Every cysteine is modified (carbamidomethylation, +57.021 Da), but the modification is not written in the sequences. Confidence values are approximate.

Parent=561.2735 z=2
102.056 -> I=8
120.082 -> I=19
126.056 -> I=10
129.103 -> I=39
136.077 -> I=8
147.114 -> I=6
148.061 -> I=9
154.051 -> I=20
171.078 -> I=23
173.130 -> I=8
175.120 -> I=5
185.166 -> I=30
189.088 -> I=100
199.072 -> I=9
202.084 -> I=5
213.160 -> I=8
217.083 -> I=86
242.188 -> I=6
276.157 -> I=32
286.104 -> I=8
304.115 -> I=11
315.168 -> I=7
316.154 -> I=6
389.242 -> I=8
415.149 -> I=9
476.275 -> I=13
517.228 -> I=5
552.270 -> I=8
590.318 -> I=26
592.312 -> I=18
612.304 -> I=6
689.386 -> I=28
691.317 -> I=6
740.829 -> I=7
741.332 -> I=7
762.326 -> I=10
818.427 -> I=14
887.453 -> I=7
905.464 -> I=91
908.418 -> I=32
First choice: SESEVNSLKE
Est. probability: 99%
PTMs: none
Error: +6.8 ppm
Explained intensity: 65%
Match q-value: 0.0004
Measured neutral mass: 1120.532 Da
Order not shown by the fragments: S1-E2
Assignments:
189.09	a2
905.46	y8
217.08	b2
276.16	y2
689.39	y6
590.32	y5
818.43	y7
476.28	y4
304.12	b3
148.06	y1
415.15	b4-H2O
199.07	b2-H2O
389.24	y3
286.10	b3-H2O
552.27	precursor-H2O++
102.06	Imm-E
887.45	y8-H2O
315.17	internal-NSL
242.19	internal-LK
316.15	internal-SEV
202.08	internal-NS

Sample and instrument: Sample conditions: run type: standard; material: synthetic tryptic peptide pool. Fragment spectra were generated by HCD and measured on Orbitrap Fusion ETD. No biological sample was used; the peptides were synthesised.